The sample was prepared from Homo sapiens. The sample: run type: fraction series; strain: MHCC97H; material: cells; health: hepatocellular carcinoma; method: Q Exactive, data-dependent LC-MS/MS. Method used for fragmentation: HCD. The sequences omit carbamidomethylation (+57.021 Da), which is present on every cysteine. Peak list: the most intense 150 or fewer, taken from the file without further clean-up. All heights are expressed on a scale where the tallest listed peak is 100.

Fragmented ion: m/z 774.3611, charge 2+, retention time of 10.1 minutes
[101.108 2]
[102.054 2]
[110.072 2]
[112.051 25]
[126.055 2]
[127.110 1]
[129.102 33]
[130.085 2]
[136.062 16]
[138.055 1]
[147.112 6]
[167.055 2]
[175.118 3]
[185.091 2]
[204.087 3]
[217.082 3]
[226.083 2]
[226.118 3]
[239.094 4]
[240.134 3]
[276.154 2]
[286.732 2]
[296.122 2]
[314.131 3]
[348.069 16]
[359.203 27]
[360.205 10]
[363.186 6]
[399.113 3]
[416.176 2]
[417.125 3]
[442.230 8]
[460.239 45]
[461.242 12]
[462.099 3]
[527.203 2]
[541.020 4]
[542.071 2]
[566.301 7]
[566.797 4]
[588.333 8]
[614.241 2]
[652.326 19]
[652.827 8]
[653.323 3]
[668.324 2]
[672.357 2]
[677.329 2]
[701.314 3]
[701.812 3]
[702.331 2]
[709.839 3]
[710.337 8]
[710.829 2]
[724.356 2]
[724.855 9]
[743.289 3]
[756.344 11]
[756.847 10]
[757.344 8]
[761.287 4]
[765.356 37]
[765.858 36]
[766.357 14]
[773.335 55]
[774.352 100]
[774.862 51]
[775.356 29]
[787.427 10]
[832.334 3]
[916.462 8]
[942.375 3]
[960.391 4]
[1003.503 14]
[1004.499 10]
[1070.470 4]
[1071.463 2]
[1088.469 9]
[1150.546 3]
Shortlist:
#1 EN[+0.9840]GDKSEAQKPSEK (prob. 99%)
Mods: deamidation on N2
Formula: C62H102N18O28
Monoisotopic mass: 1546.7111 Da
Precursor mass error: -2.2 ppm
Matched intensity: 45%
Source protein: Hypoxia up-regulated protein 1 (HYOU1, Q9Y4L1)
Measured neutral mass: 1546.708 Da
Residues the ladder does not order: G3-D4
Matched peaks: 460.239 [y4] | 765.356 [p-H2O²⁺] | 765.858 [p-H2O²⁺ 13C] | 129.102 [y1-H2O] | 652.326 [y12²⁺] | 1003.503 [y9] | 766.357 [p-H2O²⁺ 13C2] | 461.242 [y4 13C] | 787.427 [y7] | 1004.499 [y9 13C] | 1088.469 [b10] | 916.462 [y8] | 442.230 [y4-H2O] | 652.827 [y12²⁺ 13C] | 588.333 [y5] | 566.301 [y10²⁺] | 147.112 [y1] | 363.186 [y3] | 761.287 [b7] | 1070.470 [b10-H2O] | 960.391 [b9] | 314.131 [int(PSE)] | 832.334 [b8] | 701.812 [b13²⁺ 13C] | 743.289 [b7-H2O] | 399.113 [b4-H2O] | 701.314 [b13²⁺] | 942.375 [b9-H2O] | 417.125 [b4] | 709.839 [y13²⁺] | 653.323 [y12²⁺ 13C2] | 217.082 [a2] | 130.085 [y1-NH3] | 416.176 [int(N[+0.9840]GDK)] | 614.241 [b6-H2O] | 276.154 [y2] | 185.091 [int(PS)] | 296.122 [int(PSE-H2O)] | 102.054 [a1] | 101.108 [Imm-K] | 527.203 [b5-H2O]